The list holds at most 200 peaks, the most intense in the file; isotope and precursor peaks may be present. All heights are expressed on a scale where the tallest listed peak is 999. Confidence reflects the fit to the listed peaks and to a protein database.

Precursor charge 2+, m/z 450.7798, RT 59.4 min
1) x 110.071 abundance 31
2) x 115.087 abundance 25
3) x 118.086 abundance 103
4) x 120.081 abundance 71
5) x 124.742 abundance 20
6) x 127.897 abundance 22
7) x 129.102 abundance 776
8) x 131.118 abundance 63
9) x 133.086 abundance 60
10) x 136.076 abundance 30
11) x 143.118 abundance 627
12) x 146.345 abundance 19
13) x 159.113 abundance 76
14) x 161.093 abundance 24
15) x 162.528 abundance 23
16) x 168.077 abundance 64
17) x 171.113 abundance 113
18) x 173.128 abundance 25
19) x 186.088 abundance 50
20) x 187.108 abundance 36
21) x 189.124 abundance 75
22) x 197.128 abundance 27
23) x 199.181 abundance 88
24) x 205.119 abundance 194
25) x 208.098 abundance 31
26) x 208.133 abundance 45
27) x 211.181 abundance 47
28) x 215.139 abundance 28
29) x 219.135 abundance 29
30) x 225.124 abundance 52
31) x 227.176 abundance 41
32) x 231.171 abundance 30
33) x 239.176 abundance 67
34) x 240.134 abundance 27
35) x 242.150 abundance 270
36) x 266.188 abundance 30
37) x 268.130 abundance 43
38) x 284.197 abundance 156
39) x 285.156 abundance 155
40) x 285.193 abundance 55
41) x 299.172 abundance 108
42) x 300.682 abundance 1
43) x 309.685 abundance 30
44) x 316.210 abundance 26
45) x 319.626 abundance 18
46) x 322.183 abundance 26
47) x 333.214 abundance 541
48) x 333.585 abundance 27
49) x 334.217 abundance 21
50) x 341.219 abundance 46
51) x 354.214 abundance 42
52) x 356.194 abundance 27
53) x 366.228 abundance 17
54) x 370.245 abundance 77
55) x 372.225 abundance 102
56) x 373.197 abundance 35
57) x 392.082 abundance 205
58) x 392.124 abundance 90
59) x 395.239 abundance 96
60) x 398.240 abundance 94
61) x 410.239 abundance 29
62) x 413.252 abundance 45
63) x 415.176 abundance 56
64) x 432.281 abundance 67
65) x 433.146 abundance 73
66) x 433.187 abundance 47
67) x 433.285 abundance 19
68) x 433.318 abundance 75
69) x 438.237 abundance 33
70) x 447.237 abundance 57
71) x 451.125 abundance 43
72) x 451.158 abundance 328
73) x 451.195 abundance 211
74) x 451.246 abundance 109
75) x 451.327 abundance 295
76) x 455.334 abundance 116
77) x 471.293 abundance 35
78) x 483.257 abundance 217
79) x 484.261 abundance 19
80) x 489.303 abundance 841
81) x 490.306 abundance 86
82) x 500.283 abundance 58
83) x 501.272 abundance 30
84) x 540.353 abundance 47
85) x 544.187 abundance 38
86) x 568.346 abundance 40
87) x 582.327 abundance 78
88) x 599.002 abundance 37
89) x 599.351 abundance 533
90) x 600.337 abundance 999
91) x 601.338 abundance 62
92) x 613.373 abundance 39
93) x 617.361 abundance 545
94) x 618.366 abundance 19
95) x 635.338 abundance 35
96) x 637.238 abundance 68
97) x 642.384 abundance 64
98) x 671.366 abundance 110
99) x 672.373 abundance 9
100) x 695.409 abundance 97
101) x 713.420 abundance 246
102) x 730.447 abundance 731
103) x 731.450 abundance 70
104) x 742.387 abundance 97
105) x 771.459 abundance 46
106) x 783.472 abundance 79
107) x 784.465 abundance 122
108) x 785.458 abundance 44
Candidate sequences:
1. GLIQGVKSV (confidence 0.99)
Modified residues: none
Error: +1.1 ppm
Backbone bonds with an ion: 7 of 8
Protein match: SUMO-specific isopeptidase USPL1 (USPL1, Q5W0Q7)
Organism: Homo sapiens
Neutral mass: 899.545 Da
Annotation: y6-NH3 600.337 | y5 489.303 | y7 730.447 | a2 143.118 | y6 617.361 | y3 333.214 | y6-H2O 599.351 | internal-IQ 242.150 | y7-NH3 713.420 | y2 205.119 | b3 284.197 | internal-QGV 285.156 | b2 171.113 | internal-IQG 299.172 | y1 118.086 | internal-GVKS 372.225 | internal-IQGV 398.240 | internal-LI-CO 199.181 | y5 M+1 490.306 | b8 783.472 | y7 M+1 731.450 | y4 432.281 | y6-NH3 M+1 601.338 | internal-GVK 285.193 | internal-QG 186.088 | a6 540.353 | internal-QGVK 413.252 | y4-NH3 2+ 208.133 | internal-LI 227.176 | b6 568.346 | y2-H2O 187.108 | y5-H2O 471.293 | b3-H2O 266.188 | y3 M+1 334.217 | y4 M+1 433.285 | y6 M+1 618.366

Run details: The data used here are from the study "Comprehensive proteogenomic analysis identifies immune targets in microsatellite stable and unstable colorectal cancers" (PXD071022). This one is from Homo sapiens. Conditions of this sample: material: primary tumor tissue (colon); clinical group: colorectal adenocarcinoma; extract: HLA class I peptides (W6/32 immunoprecipitation). No digest: the peptides were measured without adding a protease. Instrument: Orbitrap Ascend.